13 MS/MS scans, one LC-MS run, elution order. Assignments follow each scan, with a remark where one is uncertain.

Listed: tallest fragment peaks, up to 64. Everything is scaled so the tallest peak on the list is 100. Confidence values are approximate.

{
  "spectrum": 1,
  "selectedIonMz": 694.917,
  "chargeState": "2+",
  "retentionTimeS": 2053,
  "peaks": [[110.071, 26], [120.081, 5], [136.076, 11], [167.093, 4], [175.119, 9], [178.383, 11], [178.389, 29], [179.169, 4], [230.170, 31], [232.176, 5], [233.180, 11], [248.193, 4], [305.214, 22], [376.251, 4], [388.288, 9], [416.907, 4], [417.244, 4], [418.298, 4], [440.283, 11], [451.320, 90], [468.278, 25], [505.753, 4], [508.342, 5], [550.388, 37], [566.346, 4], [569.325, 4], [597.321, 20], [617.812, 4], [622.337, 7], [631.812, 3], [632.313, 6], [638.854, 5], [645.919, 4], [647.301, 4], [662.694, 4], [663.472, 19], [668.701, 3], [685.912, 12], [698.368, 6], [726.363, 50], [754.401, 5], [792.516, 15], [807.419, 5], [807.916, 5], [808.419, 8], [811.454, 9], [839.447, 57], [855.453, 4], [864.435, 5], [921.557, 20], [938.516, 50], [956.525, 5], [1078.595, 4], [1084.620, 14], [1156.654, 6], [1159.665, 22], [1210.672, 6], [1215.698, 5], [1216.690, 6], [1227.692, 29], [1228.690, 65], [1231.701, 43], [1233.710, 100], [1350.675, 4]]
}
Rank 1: no reliable match

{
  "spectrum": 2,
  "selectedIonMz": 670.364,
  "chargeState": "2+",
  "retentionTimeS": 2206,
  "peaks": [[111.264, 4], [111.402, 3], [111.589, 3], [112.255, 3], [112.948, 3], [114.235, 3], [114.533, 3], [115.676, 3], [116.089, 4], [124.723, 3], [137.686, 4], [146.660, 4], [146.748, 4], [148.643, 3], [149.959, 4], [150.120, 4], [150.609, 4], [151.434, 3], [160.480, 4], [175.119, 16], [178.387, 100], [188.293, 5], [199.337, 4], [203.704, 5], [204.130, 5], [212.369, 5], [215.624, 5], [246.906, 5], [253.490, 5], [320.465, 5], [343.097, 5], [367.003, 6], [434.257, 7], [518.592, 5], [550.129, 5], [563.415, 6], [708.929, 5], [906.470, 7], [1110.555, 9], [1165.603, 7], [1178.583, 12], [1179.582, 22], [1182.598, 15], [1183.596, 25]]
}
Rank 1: unknown

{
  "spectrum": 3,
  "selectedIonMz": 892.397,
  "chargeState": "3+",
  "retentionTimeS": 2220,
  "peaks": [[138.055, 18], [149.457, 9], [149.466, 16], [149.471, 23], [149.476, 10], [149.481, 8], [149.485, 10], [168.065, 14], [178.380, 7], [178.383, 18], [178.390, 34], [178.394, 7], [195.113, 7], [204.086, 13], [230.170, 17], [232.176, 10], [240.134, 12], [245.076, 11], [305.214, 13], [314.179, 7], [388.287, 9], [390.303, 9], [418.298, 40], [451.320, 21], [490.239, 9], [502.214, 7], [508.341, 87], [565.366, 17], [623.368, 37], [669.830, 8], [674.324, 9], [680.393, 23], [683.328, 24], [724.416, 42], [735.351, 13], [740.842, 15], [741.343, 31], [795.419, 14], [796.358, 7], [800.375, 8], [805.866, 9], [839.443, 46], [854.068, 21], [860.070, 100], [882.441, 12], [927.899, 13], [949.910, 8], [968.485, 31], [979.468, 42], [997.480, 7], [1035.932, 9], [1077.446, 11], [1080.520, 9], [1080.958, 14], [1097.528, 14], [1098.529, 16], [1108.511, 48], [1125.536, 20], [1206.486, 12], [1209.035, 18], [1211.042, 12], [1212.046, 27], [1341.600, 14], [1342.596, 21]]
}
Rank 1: [TMTpro]-LAC[Carbamidomethyl]T[Phospho]SC[Carbamidomethyl]TFATS[Phospho]VGDAM[Oxidation]AK[TMTpro]
Match confidence: 0.15
Could also be: [TMTpro]-LAC[Carbamidomethyl]TSC[Carbamidomethyl]TFAT[Phospho]S[Phospho]VGDAM[Oxidation]AK[TMTpro], probability 0.15; [TMTpro]-LAC[Carbamidomethyl]T[Phospho]SC[Carbamidomethyl]TFAT[Phospho]SVGDAM[Oxidation]AK[TMTpro], probability 0.10; [TMTpro]-LAC[Carbamidomethyl]TS[Phospho]C[Carbamidomethyl]TFATS[Phospho]VGDAM[Oxidation]AK[TMTpro], probability 0.10
The site of the modification is ambiguous.
Peak labels for the first candidate: 451.32 -> y(1); 418.30 -> b(1); 1077.45 -> b(6); 740.84 -> y(11)-NH3(2+); 979.47 -> b(6)-H3PO4; 1080.52 -> b(7)-H3PO4; 390.30 -> a(1); 305.21 -> tag ion

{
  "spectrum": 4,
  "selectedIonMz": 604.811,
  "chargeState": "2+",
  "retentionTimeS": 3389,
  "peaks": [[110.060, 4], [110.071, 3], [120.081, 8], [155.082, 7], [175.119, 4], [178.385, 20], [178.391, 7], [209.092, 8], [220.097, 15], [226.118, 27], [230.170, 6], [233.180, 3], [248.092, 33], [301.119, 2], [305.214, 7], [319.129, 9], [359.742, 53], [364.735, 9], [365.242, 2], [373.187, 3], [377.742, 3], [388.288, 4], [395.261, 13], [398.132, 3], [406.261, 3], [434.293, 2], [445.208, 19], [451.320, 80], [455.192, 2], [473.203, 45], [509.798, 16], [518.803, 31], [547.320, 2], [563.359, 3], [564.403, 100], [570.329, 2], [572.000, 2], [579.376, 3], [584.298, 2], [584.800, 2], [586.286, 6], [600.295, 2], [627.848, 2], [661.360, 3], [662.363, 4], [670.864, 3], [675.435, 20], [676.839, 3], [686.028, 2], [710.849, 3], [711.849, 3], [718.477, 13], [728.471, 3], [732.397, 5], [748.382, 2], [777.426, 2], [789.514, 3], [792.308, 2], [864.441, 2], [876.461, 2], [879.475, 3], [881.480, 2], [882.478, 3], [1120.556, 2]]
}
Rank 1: unassigned

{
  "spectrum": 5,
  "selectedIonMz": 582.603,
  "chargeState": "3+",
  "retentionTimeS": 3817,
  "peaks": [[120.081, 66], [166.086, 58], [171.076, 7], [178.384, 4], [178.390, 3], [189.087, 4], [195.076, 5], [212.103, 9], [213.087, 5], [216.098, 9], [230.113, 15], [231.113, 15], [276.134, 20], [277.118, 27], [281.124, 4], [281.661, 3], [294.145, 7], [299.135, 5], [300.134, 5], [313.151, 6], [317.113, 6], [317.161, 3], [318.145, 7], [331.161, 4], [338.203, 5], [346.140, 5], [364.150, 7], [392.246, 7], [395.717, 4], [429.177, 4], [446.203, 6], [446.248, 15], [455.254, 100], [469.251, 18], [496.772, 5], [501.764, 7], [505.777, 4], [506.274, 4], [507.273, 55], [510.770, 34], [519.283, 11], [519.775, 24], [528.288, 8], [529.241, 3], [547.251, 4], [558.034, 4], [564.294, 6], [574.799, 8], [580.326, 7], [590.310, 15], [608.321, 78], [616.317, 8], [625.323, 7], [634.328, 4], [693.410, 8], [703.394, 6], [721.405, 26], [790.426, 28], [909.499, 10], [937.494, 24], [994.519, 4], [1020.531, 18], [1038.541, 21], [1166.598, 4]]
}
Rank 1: [TMTpro]-SDTIS[Phospho]FTQTSQF
Match confidence: 0.99
Could also be: none found
Molecular formula: C67[13C]7H114N15[15N]2O29P
Stretches of unproven order: S5-S10
Peak labels: 166.09 -> y(1); 294.15 -> y(2); 392.25 -> b(1); 507.27 -> b(2); 608.32 -> b(3); 721.41 -> b(4); 276.13 -> y(2)-H2O; 277.12 -> y(2)-NH3; 364.15 -> y(3)-NH3; 590.31 -> b(3)-H2O; 703.39 -> b(4)-H2O; 790.43 -> b(5)-H3PO4; 937.49 -> b(6)-H3PO4; 1038.54 -> b(7)-H3PO4; 1166.60 -> b(8)-H3PO4; 580.33 -> a(3); 693.41 -> a(4); 171.08 -> int(TS-H2O); 189.09 -> int(TS); 212.10 -> int(TQ-H2O); 216.10 -> int(SQ); 230.11 -> int(TQ); 313.15 -> int(TQT-H2O); 331.16 -> int(TQT); 120.08 -> immonium F

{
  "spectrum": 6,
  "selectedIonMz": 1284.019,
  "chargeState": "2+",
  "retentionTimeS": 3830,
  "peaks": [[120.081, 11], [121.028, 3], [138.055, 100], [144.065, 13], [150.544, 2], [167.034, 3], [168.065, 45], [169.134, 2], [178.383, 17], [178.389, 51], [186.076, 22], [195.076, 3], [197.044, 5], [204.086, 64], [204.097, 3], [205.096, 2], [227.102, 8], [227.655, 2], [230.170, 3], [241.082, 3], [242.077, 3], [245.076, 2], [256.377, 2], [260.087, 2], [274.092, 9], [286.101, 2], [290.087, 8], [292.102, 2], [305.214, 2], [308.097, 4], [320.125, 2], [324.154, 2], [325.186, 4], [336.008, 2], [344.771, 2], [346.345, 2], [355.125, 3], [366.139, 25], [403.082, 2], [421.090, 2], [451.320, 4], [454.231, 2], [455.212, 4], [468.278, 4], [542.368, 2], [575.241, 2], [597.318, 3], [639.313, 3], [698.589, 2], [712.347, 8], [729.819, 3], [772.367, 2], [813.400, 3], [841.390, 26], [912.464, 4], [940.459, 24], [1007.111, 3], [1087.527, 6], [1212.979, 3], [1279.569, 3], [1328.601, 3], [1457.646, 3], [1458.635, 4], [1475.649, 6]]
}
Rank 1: no reliable match

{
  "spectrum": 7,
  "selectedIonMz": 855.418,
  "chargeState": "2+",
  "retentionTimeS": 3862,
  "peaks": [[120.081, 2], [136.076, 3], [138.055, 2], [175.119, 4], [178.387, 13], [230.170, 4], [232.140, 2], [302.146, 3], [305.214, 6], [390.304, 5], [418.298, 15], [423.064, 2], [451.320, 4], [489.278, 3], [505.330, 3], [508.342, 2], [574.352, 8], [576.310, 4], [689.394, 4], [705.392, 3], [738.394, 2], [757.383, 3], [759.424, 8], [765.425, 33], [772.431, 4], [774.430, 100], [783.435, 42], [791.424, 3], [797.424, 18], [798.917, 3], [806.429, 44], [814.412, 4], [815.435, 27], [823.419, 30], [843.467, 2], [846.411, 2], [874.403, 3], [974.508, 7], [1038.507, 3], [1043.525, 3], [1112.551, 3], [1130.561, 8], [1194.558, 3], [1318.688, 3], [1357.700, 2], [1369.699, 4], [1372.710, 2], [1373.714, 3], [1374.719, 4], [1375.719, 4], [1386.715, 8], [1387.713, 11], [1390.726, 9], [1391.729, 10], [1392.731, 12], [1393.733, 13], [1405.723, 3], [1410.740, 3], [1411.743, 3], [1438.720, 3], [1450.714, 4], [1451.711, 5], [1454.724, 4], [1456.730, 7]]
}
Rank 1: [TMTpro]-LSS[Phospho]MAM[Oxidation]ISGLSGR
Match confidence: 0.95
Could also be: none found
Molecular formula: C61[13C]7H122N17[15N]2O25PS2
Stretches of unproven order: M4-A5, G9-S11
Peak labels: 175.12 -> y(1); 232.14 -> y(2); 489.28 -> y(5); 576.31 -> y(6); 689.39 -> y(7); 1038.51 -> y(10); 418.30 -> b(1); 505.33 -> b(2); 874.40 -> b(5); 302.15 -> y(3)-NH3; 772.43 -> y(8)-CH4SO; 843.47 -> y(9)-CH4SO; 974.51 -> y(10)-CH4SO; 1194.56 -> y(12)-H3PO4; 574.35 -> b(3)-H3PO4; 705.39 -> b(4)-H3PO4; 390.30 -> a(1); 806.43 -> p-H3PO4(2+); 823.42 -> p-CH4SO(2+); 846.41 -> p-H2O(2+); 305.21 -> tag ion

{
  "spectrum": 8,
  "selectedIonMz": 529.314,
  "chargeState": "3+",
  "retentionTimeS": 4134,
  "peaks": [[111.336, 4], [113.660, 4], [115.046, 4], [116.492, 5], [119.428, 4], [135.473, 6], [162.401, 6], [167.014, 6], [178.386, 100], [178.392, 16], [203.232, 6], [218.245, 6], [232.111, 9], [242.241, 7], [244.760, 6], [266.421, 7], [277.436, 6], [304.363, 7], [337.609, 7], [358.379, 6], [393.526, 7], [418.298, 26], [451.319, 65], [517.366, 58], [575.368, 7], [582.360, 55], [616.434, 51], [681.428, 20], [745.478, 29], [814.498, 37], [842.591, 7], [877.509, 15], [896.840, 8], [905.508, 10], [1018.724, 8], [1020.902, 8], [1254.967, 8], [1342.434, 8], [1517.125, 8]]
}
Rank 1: [TMTpro]-LVVEC[Carbamidomethyl]VMK[TMTpro]
Match confidence: 0.98
Could also be: none found
Molecular formula: C58[13C]14H126N12[15N]4O18S2
Stretches of unproven order: none
Peak labels: 451.32 -> y(1); 582.36 -> y(2); 681.43 -> y(3); 418.30 -> b(1); 517.37 -> b(2); 616.43 -> b(3); 745.48 -> b(4); 905.51 -> b(5); 877.51 -> a(5)

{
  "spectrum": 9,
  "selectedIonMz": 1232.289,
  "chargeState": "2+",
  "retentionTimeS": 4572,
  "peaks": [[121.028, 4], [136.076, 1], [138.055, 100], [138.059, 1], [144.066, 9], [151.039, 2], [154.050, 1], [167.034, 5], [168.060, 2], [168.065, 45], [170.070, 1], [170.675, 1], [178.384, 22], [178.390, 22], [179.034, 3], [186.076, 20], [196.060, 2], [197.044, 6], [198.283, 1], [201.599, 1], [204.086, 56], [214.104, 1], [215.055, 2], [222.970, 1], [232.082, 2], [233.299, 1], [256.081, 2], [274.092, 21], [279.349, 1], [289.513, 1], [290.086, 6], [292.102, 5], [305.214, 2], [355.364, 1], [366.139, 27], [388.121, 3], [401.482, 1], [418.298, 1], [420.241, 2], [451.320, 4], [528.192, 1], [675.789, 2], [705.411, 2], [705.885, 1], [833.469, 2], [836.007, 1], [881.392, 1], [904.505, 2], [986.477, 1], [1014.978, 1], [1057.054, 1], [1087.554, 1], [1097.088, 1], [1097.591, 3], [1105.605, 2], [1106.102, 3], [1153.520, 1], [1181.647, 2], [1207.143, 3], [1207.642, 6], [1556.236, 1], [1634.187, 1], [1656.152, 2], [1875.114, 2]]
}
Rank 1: no confident match

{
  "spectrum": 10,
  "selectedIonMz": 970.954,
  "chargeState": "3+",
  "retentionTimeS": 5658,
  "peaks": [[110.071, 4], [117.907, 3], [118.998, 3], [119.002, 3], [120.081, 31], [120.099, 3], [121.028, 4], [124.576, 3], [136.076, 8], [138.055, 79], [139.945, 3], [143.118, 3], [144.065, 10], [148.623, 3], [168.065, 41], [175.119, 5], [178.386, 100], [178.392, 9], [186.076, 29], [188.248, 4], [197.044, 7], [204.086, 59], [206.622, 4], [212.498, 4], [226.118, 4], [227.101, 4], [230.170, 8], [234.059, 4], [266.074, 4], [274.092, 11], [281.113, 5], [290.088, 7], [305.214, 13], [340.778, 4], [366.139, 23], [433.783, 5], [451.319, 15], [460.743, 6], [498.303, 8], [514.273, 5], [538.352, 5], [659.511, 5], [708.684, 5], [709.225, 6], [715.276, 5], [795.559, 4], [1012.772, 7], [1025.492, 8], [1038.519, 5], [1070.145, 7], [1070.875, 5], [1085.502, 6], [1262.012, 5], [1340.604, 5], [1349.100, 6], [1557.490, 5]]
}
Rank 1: unknown

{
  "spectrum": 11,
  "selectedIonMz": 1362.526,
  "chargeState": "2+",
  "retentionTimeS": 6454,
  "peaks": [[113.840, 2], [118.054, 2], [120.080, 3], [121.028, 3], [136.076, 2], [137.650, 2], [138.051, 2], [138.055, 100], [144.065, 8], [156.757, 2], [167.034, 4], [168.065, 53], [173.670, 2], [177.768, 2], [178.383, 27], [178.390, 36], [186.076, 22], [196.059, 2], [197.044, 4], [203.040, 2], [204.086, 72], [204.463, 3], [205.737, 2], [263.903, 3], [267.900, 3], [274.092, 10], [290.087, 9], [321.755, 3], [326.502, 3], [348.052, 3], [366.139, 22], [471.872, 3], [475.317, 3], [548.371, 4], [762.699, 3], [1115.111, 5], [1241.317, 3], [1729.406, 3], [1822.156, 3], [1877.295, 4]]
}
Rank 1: unidentified

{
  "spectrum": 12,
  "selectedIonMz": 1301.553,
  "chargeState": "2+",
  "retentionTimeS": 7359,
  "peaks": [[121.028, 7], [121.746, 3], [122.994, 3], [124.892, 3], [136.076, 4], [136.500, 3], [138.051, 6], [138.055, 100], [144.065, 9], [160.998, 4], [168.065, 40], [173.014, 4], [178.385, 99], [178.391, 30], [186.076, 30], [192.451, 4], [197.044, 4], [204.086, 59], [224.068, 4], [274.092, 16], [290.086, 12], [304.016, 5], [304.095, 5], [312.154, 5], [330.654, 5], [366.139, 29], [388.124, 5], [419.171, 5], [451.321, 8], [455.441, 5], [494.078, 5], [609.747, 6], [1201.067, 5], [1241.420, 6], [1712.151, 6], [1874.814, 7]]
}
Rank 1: unidentified

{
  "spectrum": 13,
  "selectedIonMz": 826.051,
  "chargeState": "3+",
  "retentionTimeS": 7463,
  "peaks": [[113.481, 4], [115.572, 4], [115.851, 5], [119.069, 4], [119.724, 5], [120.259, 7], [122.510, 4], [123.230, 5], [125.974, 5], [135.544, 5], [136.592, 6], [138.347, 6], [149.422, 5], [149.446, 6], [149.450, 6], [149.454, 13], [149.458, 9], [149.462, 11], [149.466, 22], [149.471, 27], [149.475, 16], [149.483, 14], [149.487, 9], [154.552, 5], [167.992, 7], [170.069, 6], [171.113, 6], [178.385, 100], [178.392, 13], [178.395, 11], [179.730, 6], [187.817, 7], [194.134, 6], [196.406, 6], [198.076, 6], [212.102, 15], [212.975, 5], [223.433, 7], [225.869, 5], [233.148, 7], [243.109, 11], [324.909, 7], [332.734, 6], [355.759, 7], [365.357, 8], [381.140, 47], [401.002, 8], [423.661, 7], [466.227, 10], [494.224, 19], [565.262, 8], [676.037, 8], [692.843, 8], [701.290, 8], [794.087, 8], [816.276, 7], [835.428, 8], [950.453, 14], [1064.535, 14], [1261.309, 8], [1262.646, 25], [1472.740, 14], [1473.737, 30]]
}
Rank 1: unassigned

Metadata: Species sampled: Mus musculus. Experimental condition: strain: Collaborative Cross strains (mixed in multiplex); material: kidney; treatment: fasted 6 hours; extract: Fe-NTA phosphopeptide enrichment; multiplexed samples: male and female mice of 58 Collaborative Cross strains plus pooled reference. Proteolysis: trypsin. Note that fragmentation was by HCD.